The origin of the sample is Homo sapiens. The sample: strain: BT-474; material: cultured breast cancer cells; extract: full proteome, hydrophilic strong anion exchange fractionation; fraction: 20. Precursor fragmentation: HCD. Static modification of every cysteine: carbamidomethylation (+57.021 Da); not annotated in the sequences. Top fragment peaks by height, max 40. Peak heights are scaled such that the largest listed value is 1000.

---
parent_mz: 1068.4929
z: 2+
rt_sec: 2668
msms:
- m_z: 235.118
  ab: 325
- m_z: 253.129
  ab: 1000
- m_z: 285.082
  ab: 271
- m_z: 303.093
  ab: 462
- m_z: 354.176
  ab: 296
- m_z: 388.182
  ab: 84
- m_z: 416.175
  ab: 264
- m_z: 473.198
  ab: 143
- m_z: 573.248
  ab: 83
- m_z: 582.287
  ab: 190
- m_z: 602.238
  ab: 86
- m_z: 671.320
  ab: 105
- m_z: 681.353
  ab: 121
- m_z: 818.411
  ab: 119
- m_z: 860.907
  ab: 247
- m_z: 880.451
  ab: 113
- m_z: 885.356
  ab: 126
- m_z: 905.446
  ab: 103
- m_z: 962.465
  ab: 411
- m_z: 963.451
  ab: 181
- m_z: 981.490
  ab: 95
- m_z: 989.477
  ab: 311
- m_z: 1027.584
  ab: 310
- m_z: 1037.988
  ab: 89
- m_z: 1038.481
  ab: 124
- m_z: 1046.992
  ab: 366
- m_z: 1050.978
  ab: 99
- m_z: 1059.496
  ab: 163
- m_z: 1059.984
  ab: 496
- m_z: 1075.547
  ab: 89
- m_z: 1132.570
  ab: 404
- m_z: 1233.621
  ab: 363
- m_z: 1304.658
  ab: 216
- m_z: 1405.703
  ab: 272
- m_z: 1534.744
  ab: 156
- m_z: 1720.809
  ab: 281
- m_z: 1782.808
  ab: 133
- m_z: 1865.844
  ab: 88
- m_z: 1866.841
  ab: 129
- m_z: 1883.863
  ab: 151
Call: [Carbamyl]-DSGIGEETATGLGSHVEVTPH [99%]
Formula: C88H138N26O36; Precursor error: -2.6 ppm; Bond coverage: 17 of 20; Observed mass: 2134.971 Da; Order not fixed by the main ion series: S2-G3, E17-V18, P20-H21
Peaks accounted for:
235.118  y2-H2O
253.129  y2
285.082  b3-H2O
303.093  b3
354.176  y3
388.182  a4
416.175  b4
473.198  b5
582.287  y5
602.238  b6
681.353  y6
818.411  y7
860.907  y17^2
885.356  b9-H2O
905.446  y8
962.465  y9
989.477  y20^2
1059.496  p-H2O^2
1059.984  p-NH3^2
1075.547  y10
1132.570  y11
1233.621  y12
1304.658  y13
1405.703  y14
1534.744  y15
1720.809  y17
1782.808  b18
1865.844  b19-H2O
1866.841  b19-H2O isotope
1883.863  b19